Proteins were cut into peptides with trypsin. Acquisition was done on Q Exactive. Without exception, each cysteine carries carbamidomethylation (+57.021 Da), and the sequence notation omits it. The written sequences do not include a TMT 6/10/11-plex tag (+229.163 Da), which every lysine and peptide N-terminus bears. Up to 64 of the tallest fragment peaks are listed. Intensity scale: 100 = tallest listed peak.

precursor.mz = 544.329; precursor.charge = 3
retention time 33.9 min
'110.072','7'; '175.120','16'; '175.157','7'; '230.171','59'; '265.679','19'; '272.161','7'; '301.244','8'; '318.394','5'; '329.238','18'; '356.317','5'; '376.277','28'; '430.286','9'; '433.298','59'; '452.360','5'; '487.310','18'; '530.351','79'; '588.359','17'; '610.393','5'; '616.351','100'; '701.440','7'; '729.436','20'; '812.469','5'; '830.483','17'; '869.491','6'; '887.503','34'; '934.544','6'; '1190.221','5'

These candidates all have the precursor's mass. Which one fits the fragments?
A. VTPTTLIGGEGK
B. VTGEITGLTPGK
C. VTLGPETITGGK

B: VTGEITGLTPGK. Matched b and y ion counts: 5 for A, 11 for B and 5 for C.

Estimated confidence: very high
Ion assignments:
m/z 230.171: tag ion
m/z 265.679: y3++
m/z 272.161: int(ITG)
m/z 301.244: a1
m/z 329.238: b1
m/z 376.277: y1
m/z 430.286: b2
m/z 433.298: y2
m/z 487.310: b3
m/z 530.351: y3
m/z 588.359: a4
m/z 616.351: b4
m/z 701.440: a5
m/z 729.436: b5
m/z 812.469: b6-H2O
m/z 830.483: b6
m/z 869.491: b7-H2O
m/z 887.503: b7